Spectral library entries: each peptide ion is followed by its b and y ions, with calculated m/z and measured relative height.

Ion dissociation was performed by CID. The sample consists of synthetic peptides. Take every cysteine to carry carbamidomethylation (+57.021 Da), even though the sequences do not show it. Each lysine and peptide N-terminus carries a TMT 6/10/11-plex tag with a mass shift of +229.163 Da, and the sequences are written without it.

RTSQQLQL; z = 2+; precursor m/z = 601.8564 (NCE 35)
260.16[20] [y2]
351.71[20] [b4^2+]
386.27[30] [b1]
415.74[80] [b5^2+]
472.28[210] [b6^2+]
536.31[999] [b7^2+]
574.35[20] [b3]
702.41[40] [b4]
830.47[50] [b5]
943.55[130] [b6]

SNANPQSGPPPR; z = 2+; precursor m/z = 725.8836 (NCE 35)
272.17[30] [y2]
317.20[110] [b1]
369.22[50] [y3]
418.22[20] [y8^2+]
431.25[240] [b2]
466.28[250] [y4]
475.25[50] [y9^2+]
502.28[250] [b3]
523.30[190] [y5]
567.79[30] [y11^2+]
610.33[240] [y6]
616.33[999] [b4]
713.38[50] [b5]
738.39[40] [y7]
835.44[929] [y8]
841.44[190] [b6]
928.47[190] [b7]
949.48[360] [y9]
985.49[480] [b8]
1020.52[240] [y10]
1082.54[100] [b9]
1134.57[260] [y11]
1179.60[20] [b10]
1276.65[80] [b11]

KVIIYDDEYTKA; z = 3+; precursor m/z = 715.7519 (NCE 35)
294.22[110] [b1^2+]
343.75[270] [b2^2+]
400.29[609] [b3^2+]
447.31[160] [y2]
456.84[579] [b4^2+]
538.37[230] [b5^2+]
548.36[350] [y3]
587.43[60] [b1]
595.88[999] [b6^2+]
617.30[40] [y8^2+]
653.39[859] [b7^2+]
673.84[20] [y9^2+]
686.50[899] [b2]
717.92[120] [b8^2+]
799.58[380] [b3]
840.47[340] [y5]
849.97[120] [b10^2+]
912.66[80] [b4]
955.49[300] [y6]
1070.52[170] [y7]
1075.73[30] [b5]
1190.75[40] [b6]
1233.58[150] [y8]
1305.78[30] [b7]
1346.67[80] [y9]
1434.82[20] [b8]
1459.75[20] [y10]

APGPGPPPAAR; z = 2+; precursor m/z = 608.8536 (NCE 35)
175.12[10] [y1]
301.21[440] [b1]
381.72[90] [y8^2+]
398.26[10] [b2]
410.23[20] [y9^2+]
414.25[20] [y4]
455.28[80] [b3]
458.75[110] [y10^2+]
511.30[40] [y5]
665.37[30] [y7]
706.41[20] [b6]
762.43[80] [y8]
819.45[50] [y9]
916.50[999] [y10]
971.55[30] [b9]
1042.59[60] [b10]

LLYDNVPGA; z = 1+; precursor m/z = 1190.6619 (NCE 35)
456.34[30] [b2]
619.40[30] [b3]
734.43[220] [b4]
735.33[10] [y7]
848.41[320] [y8]
947.54[999] [b6]
1044.59[20] [b7]
1101.61[20] [b8]

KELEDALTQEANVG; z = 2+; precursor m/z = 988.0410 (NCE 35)
587.43[20] [b1]
629.38[30] [b7^2+]
679.90[30] [b8^2+]
716.47[30] [b2]
743.93[140] [b9^2+]
808.45[160] [b10^2+]
829.55[30] [b3]
843.97[420] [b11^2+]
900.99[979] [b12^2+]
902.46[230] [y9]
950.53[999] [b13^2+]
958.60[50] [b4]
1073.62[180] [b5]
1144.66[50] [b6]
1257.75[110] [b7]
1259.61[30] [y12]
1358.79[40] [b8]
1486.85[20] [b9]
1615.89[10] [b10]
1686.93[10] [b11]

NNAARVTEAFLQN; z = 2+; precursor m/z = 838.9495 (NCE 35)
344.21[10] [b1]
374.20[10] [y3]
458.26[20] [b2]
521.27[20] [y4]
529.29[40] [b3]
543.30[100] [b8^2+]
578.82[90] [b9^2+]
600.33[20] [b4]
652.35[370] [b10^2+]
708.89[290] [b11^2+]
756.43[30] [b5]
772.92[999] [b12^2+]
822.40[60] [y7]
855.50[20] [b6]
956.55[30] [b7]
1077.57[10] [y9]
1085.59[80] [b8]
1148.61[20] [y10]
1156.63[80] [b9]
1219.64[20] [y11]
1303.70[110] [b10]
1333.69[10] [y12]
1416.78[120] [b11]

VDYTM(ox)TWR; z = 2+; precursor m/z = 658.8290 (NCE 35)
329.24[140] [b1]
355.67[10] [y5^2+]
361.20[60] [y2]
444.27[999] [b2]
462.25[40] [y3]
607.33[60] [b3]
609.28[60] [y4]
708.38[60] [b4]
710.33[30] [y5]
855.41[140] [b5]
873.39[529] [y6]
956.46[120] [b6]
988.42[170] [y7]
1142.54[100] [b7]

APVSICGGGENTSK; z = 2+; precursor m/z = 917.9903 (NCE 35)
301.21[260] [b1]
376.28[100] [y1]
398.26[50] [b2]
463.31[160] [y2]
497.33[180] [b3]
564.36[130] [y3]
569.77[50] [y9^2+]
584.36[290] [b4]
626.31[10] [y10^2+]
669.83[120] [y11^2+]
678.40[290] [y4]
697.44[220] [b5]
767.89[569] [y13^2+]
807.44[60] [y5]
857.48[200] [b6]
864.46[140] [y6]
921.48[70] [y7]
971.52[80] [b8]
978.51[460] [y8]
1028.54[40] [b9]
1138.54[729] [y9]
1157.58[180] [b10]
1251.62[200] [y10]
1271.63[80] [b11]
1338.65[380] [y11]
1372.67[70] [b12]
1437.72[40] [y12]
1459.70[70] [b13]
1534.77[999] [y13]

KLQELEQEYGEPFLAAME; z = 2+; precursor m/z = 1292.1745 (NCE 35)
587.43[30] [b1]
700.51[20] [b2]
778.38[170] [y7]
810.46[150] [b9^2+]
828.57[40] [b3]
838.97[110] [b10^2+]
903.49[999] [b11^2+]
907.42[10] [y8]
952.01[170] [b12^2+]
957.61[70] [b4]
964.44[20] [y9]
1025.55[519] [b13^2+]
1070.70[90] [b5]
1082.09[599] [b14^2+]
1117.61[679] [b15^2+]
1127.51[20] [y10]
1153.13[679] [b16^2+]
1199.74[140] [b6]
1218.65[170] [b17^2+]
1256.55[10] [y11]
1327.80[90] [b7]
1384.61[10] [y12]
1456.84[180] [b8]
1619.90[170] [b9]
1676.93[80] [b10]
1805.97[589] [b11]

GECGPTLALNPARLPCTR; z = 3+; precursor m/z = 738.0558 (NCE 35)
276.17[54] [y2]
287.19[81] [b1]
401.72[54] [y6^2+]
416.23[405] [b2]
485.77[216] [y8^2+]
533.25[513] [y4]
542.79[108] [y9^2+]
576.26[270] [b3]
599.33[81] [y10^2+]
633.29[459] [b4]
634.85[189] [y11^2+]
646.33[351] [y5]
691.39[297] [y12^2+]
741.91[54] [y13^2+]
783.92[675] [b13^2+]
790.44[135] [y14^2+]
818.95[243] [y15^2+]
831.39[567] [b6]
840.46[162] [b14^2+]
898.97[999] [y16^2+]
944.47[297] [b7]
963.49[243] [y17^2+]
969.00[216] [b16^2+]
970.53[162] [y8]
1015.51[567] [b8]
1019.52[513] [b17^2+]
1084.57[54] [y9]
1128.59[216] [b9]
1242.64[270] [b10]

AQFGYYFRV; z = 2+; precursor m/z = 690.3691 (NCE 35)
274.19[40] [y2]
301.21[300] [b1]
402.71[10] [y6^2+]
421.26[70] [y3]
429.27[360] [b2]
576.33[230] [b3]
584.32[110] [y4]
631.83[869] [b8^2+]
633.36[380] [b4]
747.38[70] [y5]
796.42[999] [b5]
804.40[370] [y6]
951.47[400] [y7]
959.48[999] [b6]
1079.53[519] [y8]
1106.55[390] [b7]

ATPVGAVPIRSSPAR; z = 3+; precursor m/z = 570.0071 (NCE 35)
175.12[90] [y1]
301.21[100] [b1]
343.21[30] [y3]
402.26[170] [b2]
430.24[40] [y4]
442.26[130] [y8^2+]
491.79[30] [y9^2+]
499.31[20] [b3]
517.27[110] [y5]
527.31[20] [y10^2+]
555.82[709] [y11^2+]
596.37[100] [b10^2+]
598.38[50] [b4]
605.36[20] [y12^2+]
639.89[40] [b11^2+]
653.88[509] [y13^2+]
655.40[280] [b5]
673.37[20] [y6]
683.41[150] [b12^2+]
704.41[300] [y14^2+]
726.43[500] [b6]
731.93[50] [b13^2+]
767.45[999] [b14^2+]
825.50[240] [b7]
883.51[40] [y8]
1035.64[10] [b9]